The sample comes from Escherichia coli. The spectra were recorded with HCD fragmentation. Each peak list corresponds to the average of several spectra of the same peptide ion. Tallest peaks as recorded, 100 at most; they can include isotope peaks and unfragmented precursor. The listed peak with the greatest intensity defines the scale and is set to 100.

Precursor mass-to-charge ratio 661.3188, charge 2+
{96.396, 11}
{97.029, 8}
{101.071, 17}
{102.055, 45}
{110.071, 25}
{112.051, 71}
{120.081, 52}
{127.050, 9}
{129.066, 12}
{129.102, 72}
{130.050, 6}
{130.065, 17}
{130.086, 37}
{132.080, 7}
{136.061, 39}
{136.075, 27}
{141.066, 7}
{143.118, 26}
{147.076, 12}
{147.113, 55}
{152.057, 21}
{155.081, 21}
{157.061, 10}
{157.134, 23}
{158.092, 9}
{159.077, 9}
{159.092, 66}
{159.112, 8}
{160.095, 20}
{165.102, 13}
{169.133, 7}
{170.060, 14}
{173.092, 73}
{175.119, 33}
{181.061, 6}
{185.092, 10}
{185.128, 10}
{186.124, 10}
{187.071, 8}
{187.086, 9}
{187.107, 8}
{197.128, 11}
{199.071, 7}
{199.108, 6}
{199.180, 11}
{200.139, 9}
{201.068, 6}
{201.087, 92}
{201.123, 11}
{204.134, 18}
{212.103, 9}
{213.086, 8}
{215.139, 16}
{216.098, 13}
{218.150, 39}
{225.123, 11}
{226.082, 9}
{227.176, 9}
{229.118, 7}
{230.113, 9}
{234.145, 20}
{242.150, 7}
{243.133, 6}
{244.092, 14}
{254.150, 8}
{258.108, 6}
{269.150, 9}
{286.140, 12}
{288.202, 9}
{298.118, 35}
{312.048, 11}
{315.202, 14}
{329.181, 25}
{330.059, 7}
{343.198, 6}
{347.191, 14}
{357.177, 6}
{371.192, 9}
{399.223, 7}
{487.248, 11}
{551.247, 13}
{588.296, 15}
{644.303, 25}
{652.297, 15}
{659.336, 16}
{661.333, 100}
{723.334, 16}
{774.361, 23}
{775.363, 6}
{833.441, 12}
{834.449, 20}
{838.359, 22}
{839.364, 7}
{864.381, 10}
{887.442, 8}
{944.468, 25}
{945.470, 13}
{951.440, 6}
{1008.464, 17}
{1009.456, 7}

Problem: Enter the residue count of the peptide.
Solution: It contains 13 residues.

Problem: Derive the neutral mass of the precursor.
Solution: With 1.00728 as the proton mass, (m/z − 1.00728) × 2 = 1320.623 Da.

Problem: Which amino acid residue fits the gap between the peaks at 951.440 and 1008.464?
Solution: The distance between the peaks is 57.024, which fits the residue mass of glycine (G), 57.021.

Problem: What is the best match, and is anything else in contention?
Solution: AELGLDATGM(+15.99)EAK - 0.99

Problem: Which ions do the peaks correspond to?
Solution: imm(E) (102.055) | y1-H2O (129.102) | y1-NH3 (130.086) | y1 (147.113) | a2 (173.092) | y2-H2O (200.139) | b2 (201.087) | y2-NH3 (201.123) | internal ATG-H2O (212.103) | y2 (218.150) | internal ATG (230.113) | internal GLD (286.140) | y3-H2O (329.181) | a4 (343.198) | y3 (347.191) | internal GLDA (357.177) | b4 (371.192) | internal LGLD (399.223) | y5-CH4SO (487.248) | y5 (551.247) | y6-CH4SO (588.296) | y6 (652.297) | y7-CH4SO (659.336) | y7 (723.334) | y8-CH4SO (774.361) | y8-CH4SO isotope (775.363) | y8 (838.359) | y8 isotope (839.364) | y9-CH4SO (887.442) | y10-CH4SO (944.468) | y10-CH4SO isotope (945.470) | y9 (951.440) | y10 (1008.464) | y10 isotope (1009.456)

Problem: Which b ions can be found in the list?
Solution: b2 and b4.

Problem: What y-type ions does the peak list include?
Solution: y1, y2, y3, y5, y6, y7, y8, y9 and y10.